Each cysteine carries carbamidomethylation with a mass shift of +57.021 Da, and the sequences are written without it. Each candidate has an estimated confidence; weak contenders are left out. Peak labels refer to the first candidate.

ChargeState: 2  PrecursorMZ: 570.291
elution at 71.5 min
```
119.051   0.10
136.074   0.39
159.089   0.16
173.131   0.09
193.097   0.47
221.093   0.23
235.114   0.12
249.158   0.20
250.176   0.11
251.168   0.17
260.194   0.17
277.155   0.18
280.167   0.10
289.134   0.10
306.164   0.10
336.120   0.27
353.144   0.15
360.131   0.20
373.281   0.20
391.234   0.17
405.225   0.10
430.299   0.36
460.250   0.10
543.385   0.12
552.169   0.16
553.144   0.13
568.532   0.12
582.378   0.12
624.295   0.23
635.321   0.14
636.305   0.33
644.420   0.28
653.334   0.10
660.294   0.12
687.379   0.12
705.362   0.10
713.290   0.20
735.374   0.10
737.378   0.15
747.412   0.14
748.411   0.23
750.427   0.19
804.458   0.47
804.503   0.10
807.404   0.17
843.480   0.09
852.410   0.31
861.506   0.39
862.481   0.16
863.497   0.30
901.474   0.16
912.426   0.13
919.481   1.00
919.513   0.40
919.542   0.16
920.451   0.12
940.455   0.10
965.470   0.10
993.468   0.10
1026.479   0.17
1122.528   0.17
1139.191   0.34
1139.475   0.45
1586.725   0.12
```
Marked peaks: 919.481 -> y8 | 804.458 -> y7 | 193.097 -> a2 | 136.074 -> Y immonium | 430.299 -> y4 | 336.120 -> b3 | 221.093 -> b2 | 373.281 -> y3 | 260.194 -> y2 | 901.474 -> y8-H2O | 543.385 -> y5 | 993.468 -> b9 | 460.250 -> y8^2+ | 965.470 -> a9
Peptide matches:
#1 GYDCTIGLIK [very high, 99%]
Molecular formula: C50H82N12O16S; Bonds covered: 7 of 9; Measured neutral mass: 1138.567 Da; Order not shown by the fragments: G1-Y2, C4-T5

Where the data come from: organism=Fasciola hepatica. Conditions of this sample: material: extracellular vesicles from excretory-secretory products; time: adult stage, 5 h culture; extract: gravity flow dialysis isolation. Protein cleavage by trypsin.